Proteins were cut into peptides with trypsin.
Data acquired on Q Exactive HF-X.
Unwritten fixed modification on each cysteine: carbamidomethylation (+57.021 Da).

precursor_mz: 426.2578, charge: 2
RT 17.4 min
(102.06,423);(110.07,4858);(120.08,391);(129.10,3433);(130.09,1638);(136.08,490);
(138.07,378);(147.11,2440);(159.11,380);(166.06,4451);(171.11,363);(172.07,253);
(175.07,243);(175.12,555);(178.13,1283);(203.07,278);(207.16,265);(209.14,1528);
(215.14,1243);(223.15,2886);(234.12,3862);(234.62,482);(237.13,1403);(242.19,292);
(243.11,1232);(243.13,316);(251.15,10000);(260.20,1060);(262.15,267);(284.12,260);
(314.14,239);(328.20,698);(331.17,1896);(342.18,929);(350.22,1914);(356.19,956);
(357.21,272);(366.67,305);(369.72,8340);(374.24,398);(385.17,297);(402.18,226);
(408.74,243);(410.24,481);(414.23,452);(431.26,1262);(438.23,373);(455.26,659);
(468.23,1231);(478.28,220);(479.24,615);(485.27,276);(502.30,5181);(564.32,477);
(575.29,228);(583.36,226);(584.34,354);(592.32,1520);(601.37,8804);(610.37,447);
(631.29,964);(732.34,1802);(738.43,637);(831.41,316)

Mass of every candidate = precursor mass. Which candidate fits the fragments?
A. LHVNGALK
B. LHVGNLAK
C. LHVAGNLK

Candidate C. The b and y ions that match come to 9 for A, 7 for B and 12 for C.

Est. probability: 0.99
Peak assignments: immonium H 110.07 | y1-H2O 129.10 | y1-NH3 130.09 | y1 147.11 | VA internal 171.11 | GN internal 172.07 | HV-CO internal 209.14 | a2 223.15 | HV internal 237.13 | y2-H2O 242.19 | AGN internal 243.11 | b2 251.15 | y2 260.20 | VAGN internal 342.18 | b3 350.22 | AGNL internal 356.19 | y3-NH3 357.21 | y7^2 369.72 | y3 374.24 | y4-NH3 414.23 | y4 431.26 | b5 478.28 | y5-NH3 485.27 | y5 502.30 | a6 564.32 | b6-NH3 575.29 | y6-NH3 584.34 | b6 592.32 | y6 601.37 | y7 738.43